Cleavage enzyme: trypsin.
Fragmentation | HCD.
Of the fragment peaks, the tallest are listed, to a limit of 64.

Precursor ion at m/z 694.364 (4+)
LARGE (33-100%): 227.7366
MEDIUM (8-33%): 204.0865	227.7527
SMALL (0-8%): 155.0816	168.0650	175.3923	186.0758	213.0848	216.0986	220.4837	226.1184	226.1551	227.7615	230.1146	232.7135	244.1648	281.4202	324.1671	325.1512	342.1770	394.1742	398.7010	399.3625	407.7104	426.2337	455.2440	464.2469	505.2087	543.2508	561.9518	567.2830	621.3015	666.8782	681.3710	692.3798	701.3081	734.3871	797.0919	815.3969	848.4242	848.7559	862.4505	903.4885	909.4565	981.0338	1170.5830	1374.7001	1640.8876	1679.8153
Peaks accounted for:
mz,ion
155.0816,b2-H2O
226.1551,y2-H2O
244.1648,y2
426.2337,y9-NH3++
543.2508,b6
666.8782,y14++
701.3081,b8
981.0338,y20++
Best hit: ATESPGSALGVQDTQAAPKPGLSQPAAPK
How sure: 60%